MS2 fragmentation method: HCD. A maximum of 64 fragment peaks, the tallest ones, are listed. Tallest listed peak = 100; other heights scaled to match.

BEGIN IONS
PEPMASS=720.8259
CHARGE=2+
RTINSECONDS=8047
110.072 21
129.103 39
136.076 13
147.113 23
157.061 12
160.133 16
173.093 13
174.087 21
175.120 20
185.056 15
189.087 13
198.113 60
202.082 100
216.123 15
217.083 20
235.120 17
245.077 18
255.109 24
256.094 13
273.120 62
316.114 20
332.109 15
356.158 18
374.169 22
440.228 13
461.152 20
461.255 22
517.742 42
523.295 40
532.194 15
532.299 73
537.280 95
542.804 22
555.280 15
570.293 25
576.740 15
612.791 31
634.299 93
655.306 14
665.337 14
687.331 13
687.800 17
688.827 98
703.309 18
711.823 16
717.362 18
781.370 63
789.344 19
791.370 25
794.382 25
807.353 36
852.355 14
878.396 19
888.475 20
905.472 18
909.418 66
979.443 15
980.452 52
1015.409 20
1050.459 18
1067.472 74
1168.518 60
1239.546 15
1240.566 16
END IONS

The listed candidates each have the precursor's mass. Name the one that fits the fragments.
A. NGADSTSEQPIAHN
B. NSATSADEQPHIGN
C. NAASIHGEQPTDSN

(B)
For the b and y ions, the match counts are 0 for A, 12 for B and 0 for C.

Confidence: firm
Ions assigned: b2 = 202.082, y5 = 537.280, y10 = 1067.472, y8 = 909.418, b3 = 273.120, y11 = 1168.518, y9 = 980.452, y7 = 794.382, b3-H2O = 255.109, b4 = 374.169, H immonium = 110.072, a2 = 174.087, internal ADE = 316.114, b4-H2O = 356.158, y10-NH3 = 1050.459, precursor-H2O(2+) = 711.823, y12 = 1239.546, b2-NH3 = 185.056, y6 = 665.337, y4 = 440.228, b3-NH3 = 256.094